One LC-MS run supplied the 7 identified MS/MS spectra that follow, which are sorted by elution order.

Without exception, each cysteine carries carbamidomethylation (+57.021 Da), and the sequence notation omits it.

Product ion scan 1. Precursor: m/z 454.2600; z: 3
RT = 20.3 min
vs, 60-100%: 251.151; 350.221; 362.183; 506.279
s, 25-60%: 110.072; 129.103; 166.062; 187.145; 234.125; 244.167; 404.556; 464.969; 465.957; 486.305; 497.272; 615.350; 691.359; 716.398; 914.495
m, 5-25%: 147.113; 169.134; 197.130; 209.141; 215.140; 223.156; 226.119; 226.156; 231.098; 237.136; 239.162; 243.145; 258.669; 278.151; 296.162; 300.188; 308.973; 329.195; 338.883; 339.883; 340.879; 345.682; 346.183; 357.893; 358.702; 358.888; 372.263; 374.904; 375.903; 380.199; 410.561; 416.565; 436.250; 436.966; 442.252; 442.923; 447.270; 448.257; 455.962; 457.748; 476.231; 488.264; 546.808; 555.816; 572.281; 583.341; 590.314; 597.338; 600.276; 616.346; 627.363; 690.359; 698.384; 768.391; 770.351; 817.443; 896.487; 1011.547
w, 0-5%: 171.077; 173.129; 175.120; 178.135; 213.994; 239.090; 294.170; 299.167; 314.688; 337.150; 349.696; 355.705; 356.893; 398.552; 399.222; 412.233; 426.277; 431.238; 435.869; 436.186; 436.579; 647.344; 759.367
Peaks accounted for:
110.072,imm H
129.103,y1-18
147.113,y1
223.156,a2
226.156,y2-18
244.167,y2
251.151,b2
278.151,PPT-18 internal
296.162,PPT internal
349.696,y6-18^2+
350.221,b3
358.702,y6^2+
372.263,y3
416.565,y11^3+
431.238,HVPP internal
447.270,b4
448.257,p-18^3+
457.748,y8^2+
486.305,y4
497.272,y9-18^2+
506.279,y9^2+
546.808,y10-18^2+
555.816,y10^2+
597.338,y5-18
615.350,y5
627.363,b6-18
698.384,y6-18
716.398,y6
817.443,y7
896.487,y8-18
914.495,y8
1011.547,y9
What it could be:
#1 IHVPPTTENKPK (almost certain)
Formula: C61H101N17O18
Error: +5.2 ppm
Share of listed intensity explained: 44%
Precursor neutral mass: 1359.758 Da

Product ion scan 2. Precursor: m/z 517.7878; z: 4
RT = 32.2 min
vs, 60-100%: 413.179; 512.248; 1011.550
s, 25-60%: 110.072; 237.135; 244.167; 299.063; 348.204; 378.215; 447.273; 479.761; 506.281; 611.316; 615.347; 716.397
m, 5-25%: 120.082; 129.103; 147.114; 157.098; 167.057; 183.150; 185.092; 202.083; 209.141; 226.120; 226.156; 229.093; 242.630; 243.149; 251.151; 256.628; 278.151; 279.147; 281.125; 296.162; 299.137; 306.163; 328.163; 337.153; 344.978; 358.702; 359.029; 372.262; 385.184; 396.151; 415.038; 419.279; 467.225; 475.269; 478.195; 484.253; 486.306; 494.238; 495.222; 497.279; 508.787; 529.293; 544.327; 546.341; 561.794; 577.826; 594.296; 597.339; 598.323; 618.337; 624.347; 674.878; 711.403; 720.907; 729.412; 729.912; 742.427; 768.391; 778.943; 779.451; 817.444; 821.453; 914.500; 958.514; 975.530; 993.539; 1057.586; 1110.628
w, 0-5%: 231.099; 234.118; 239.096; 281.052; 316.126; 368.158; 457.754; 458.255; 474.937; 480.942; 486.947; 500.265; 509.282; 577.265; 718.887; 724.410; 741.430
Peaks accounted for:
110.072,imm H
129.103,y1-18
147.114,y1
157.098,a2
185.092,b2
202.083,SN internal
209.141,HV-28 internal
226.156,y2-18
229.093,NN internal
231.099,TE internal
237.135,HV internal
244.167,y2
251.151,IH internal
278.151,PPT-18 internal
281.125,b3-18
296.162,PPT internal
299.137,b3
316.126,SNN internal
328.163,NNV internal
348.204,PIH internal
358.702,y6^2+
372.262,y3
385.184,a4
396.151,b4-17
413.179,b4
447.273,VPIH internal
457.754,y8^2+
458.255,y8^2+ iso1
479.761,b9^2+
484.253,a5
486.306,y4
494.238,b5-18
495.222,b5-17
497.279,y9-18^2+
506.281,y9^2+
512.248,b5
529.293,b10^2+
544.327,PIHVP internal
577.826,b11^2+
594.296,b6-17
597.339,y5-18
598.323,y5-17
611.316,b6
615.347,y5
624.347,y11^2+
716.397,y6
718.887,b14-17^2+
720.907,y13-17^2+
729.412,y13^2+
729.912,y13^2+ iso1
778.943,y14^2+
779.451,y14^2+ iso1
817.444,y7
821.453,b8
914.500,y8
958.514,b9
993.539,y9-18
1011.550,y9
1057.586,b10
1110.628,y10
What it could be:
#1 PSNNVVPIHVPPTTENKPK (almost certain)
Formula: C92H150N26O28
Error: +5.2 ppm
Share of listed intensity explained: 75%
Precursor neutral mass: 2067.122 Da

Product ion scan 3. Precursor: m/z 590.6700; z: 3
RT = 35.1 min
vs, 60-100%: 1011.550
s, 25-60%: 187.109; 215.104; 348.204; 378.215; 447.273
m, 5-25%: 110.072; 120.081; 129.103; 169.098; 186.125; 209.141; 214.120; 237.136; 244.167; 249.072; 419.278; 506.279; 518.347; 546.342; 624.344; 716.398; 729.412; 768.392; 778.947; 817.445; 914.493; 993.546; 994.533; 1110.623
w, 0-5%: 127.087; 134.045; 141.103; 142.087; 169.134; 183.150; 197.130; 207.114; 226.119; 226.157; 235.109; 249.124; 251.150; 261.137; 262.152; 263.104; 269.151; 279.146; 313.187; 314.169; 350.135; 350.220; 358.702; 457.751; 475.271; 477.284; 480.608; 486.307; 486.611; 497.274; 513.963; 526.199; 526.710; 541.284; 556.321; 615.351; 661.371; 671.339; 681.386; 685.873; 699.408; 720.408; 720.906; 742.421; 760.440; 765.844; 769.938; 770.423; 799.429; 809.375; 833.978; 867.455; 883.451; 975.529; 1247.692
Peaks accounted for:
110.072,imm H
129.103,y1-18
169.134,VP-28 internal
186.125,a2
197.130,VP internal
209.141,HV-28 internal
214.120,b2
226.157,y2-18
237.136,HV internal
244.167,y2
251.150,IH internal
313.187,b3
348.204,PIH internal
350.220,IHV internal
358.702,y6^2+
447.273,VPIH internal
457.751,y8^2+
477.284,b9^2+
486.307,y4
486.611,y13^3+
497.274,y9-18^2+
506.279,y9^2+
615.351,y5
624.344,y11^2+
671.339,PTTENK internal
716.398,y6
720.408,y13-18^2+
720.906,y13-18^2+ iso1
729.412,y13^2+
742.421,b7-17
769.938,y14-18^2+
778.947,y14^2+
799.429,y7-18
817.445,y7
914.493,y8
993.546,y9-18
994.533,y9-17
1011.550,y9
1110.623,y10
What it could be:
#1 NVVPIHVPPTTENKPK (almost certain)
Formula: C80H132N22O23
Error: +2.6 ppm
Share of listed intensity explained: 60%
Precursor neutral mass: 1768.988 Da

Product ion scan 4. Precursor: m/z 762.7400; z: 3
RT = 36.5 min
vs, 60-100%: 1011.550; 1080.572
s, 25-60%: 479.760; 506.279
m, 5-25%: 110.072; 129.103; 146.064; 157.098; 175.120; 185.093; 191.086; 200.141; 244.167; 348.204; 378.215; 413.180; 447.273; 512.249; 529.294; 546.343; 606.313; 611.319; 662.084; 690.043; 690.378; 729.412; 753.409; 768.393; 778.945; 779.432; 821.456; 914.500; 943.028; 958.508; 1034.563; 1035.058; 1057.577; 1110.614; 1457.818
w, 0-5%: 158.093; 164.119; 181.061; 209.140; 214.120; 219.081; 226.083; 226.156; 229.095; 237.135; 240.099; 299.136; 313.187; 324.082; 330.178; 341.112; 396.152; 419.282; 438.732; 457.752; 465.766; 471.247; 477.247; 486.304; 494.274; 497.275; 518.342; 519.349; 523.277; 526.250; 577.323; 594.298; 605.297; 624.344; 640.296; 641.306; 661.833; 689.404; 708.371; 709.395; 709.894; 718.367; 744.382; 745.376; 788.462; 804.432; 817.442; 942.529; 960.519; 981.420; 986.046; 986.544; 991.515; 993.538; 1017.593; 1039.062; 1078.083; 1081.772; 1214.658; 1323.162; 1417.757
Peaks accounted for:
110.072,imm H
129.103,y1-18
191.086,a2
219.081,b2
226.156,y2-18
244.167,y2
299.136,PSN internal
313.187,NVV internal
348.204,PIH internal
413.180,PSNN internal
447.273,VPIH internal
457.752,y8^2+
486.304,y4
497.275,y9-18^2+
506.279,y9^2+
512.249,PSNNV internal
526.250,PPTTE internal
611.319,PSNNVV internal
624.344,y11^2+
640.296,PPTTEN internal
690.043,y19^3+
690.378,y19^3+ iso1
729.412,y13^2+
778.945,y14^2+
817.442,y7
914.500,y8
942.529,y17^2+
986.046,y18^2+
986.544,y18^2+ iso1
993.538,y9-18
1011.550,y9
1034.563,y19^2+
1035.058,y19^2+ iso1
1078.083,y20^2+
1110.614,y10
1457.818,y13
What it could be:
#1 MSPSNNVVPIHVPPTTENKPK (almost certain)
Formula: C100H164N28O31S
Error: +6.3 ppm
Share of listed intensity explained: 49%
Precursor neutral mass: 2285.198 Da

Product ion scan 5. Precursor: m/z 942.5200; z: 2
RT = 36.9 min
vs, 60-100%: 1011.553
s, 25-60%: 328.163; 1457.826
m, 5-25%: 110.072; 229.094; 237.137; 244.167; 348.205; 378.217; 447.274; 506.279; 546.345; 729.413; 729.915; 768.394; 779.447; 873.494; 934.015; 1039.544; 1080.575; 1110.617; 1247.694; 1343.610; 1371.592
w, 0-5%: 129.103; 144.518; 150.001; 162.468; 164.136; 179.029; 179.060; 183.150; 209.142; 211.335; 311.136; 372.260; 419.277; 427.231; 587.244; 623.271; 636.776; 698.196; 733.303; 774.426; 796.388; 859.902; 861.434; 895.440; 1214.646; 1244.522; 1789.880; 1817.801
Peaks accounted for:
110.072,imm H
129.103,y1-18
209.142,HV-28 internal
229.094,b2
237.137,HV internal
244.167,y2
311.136,b3-17
328.163,b3
348.205,PIH internal
372.260,y3
427.231,b4
447.274,VPIH internal
506.279,y9^2+
729.413,y13^2+
729.915,y13^2+ iso1
774.426,b7
873.494,b8
934.015,p-17^2+
1011.553,y9
1110.617,y10
1247.694,y11
1457.826,y13
What it could be:
#1 NNVVPIHVPPTTENKPK (almost certain)
Formula: C84H138N24O25
Error: -0.6 ppm
Share of listed intensity explained: 66%
Precursor neutral mass: 1883.025 Da

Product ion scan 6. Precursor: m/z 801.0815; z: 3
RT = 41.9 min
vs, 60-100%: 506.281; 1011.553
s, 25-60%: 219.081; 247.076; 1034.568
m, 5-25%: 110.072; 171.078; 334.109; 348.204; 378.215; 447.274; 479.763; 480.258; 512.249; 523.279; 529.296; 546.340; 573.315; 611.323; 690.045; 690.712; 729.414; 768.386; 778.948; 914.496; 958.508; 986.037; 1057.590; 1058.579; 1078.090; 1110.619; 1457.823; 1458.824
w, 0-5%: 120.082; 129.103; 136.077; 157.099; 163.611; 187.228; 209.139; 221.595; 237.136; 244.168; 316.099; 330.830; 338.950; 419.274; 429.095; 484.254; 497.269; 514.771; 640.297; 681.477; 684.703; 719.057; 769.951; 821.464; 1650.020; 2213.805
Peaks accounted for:
110.072,imm H
129.103,y1-18
209.139,HV-28 internal
219.081,a2
237.136,HV internal
244.168,y2
247.076,b2
316.099,b3-18
334.109,b3
348.204,PIH internal
447.274,VPIH internal
497.269,y9-18^2+
506.281,y9^2+
512.249,PSNNV internal
640.297,PPTTEN internal
690.045,y19^3+
719.057,y20^3+
729.414,y13^2+
769.951,y14-18^2+
778.948,y14^2+
914.496,y8
986.037,y18^2+
1011.553,y9
1034.568,y19^2+
1078.090,y20^2+
1110.619,y10
1457.823,y13
1458.824,y13 iso1
What it could be:
#1 DMSPSNNVVPIHVPPTTENKPK (highly likely)
Formula: C104H169N29O34S
Error: +5.0 ppm
Share of listed intensity explained: 69%
Precursor neutral mass: 2400.223 Da

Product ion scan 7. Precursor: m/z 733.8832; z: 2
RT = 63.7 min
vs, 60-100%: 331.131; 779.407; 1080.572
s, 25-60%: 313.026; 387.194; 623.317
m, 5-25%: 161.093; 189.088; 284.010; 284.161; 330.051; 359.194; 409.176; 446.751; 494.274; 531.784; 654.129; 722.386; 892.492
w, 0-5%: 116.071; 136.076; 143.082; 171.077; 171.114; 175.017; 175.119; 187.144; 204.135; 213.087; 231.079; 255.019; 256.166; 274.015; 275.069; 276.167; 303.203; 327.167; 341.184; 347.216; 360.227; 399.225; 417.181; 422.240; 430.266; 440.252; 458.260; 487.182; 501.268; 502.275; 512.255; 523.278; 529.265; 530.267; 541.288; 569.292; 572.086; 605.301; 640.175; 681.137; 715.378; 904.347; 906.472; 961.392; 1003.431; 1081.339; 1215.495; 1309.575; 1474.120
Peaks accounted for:
161.093,ST-28 internal
171.077,ST-18 internal
171.114,IG internal
175.119,y1
189.088,ST internal
276.167,y2
359.194,a3
399.225,IGVE internal
430.266,KSTI internal
446.751,y8^2+
494.274,y4
531.784,y10-18^2+
605.301,y5-18
623.317,y5
722.386,y6
779.407,y7
892.492,y8
1080.572,y10
What it could be:
#1 [Acetyl]-ESKSTIGVEFATR (highly likely)
#2 ESK[Acetyl]STIGVEFATR (less likely)
Too few site-determining ions to place the modification firmly.
Formula: C63H103N17O23
Error: +7.2 ppm
Share of listed intensity explained: 51%
Precursor neutral mass: 1465.752 Da

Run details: This one is from Homo sapiens. The data were collected using HCD fragmentation.